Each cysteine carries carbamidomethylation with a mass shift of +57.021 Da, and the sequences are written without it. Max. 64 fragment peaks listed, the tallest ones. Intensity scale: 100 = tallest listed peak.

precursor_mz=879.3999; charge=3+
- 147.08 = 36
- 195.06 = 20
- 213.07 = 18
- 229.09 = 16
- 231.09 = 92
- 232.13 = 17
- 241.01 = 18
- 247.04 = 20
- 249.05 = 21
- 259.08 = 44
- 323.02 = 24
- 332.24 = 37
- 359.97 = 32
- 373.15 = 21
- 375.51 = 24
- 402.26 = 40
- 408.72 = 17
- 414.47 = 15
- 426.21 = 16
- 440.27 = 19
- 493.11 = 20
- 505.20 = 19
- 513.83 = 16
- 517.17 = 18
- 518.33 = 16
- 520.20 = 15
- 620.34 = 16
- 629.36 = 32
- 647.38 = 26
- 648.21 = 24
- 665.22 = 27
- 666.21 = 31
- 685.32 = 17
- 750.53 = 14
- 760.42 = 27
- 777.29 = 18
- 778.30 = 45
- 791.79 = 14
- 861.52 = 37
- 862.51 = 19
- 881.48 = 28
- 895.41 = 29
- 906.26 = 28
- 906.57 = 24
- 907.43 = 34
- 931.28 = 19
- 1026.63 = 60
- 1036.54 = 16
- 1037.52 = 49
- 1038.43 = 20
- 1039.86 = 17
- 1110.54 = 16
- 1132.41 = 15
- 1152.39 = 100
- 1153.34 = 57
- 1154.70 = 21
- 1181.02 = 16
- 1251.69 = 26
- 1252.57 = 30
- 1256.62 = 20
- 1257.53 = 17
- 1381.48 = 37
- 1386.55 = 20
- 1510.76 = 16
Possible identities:
1) GHGALNDLTFTEEVDMEEMDAALK (99%)
Calculated mass: 2635.1782 Da; Precursor mass error: -0.1 ppm; Explained intensity: 47%; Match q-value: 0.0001; Protein match: Inter-alpha-trypsin inhibitor heavy chain H3 (Itih3, Q61704); Position in protein: 521-544; Organism: Mus musculus; Precursor neutral mass: 2635.178 Da; Order not fixed by the main ion series: G1-H2, G3-A4, L5-D7, T11-E12, E18-M19, A21-L23
Explained peaks: 147.08 (y1), 195.06 (b2), 259.08 (y5^2), 323.02 (b4), 402.26 (y4), 440.27 (b9^2), 513.83 (b10^2), 517.17 (y5), 647.38 (b7-18), 665.22 (b7), 760.42 (b8-18 or y7-17), 777.29 (y7), 778.30 (b8), 861.52 (b9-18), 862.51 (b9-18 13C), 906.26 (y8), 1026.63 (b10), 1037.52 (y9), 1038.43 (y9 13C), 1110.54 (b11-17), 1152.39 (y10), 1153.34 (y10 13C), 1251.69 (y11), 1256.62 (b12), 1257.53 (b12 13C)

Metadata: This sample is of Mus musculus origin. Protein digestion was performed with trypsin. The fragment scans are low resolution (about ±0.5 m/z).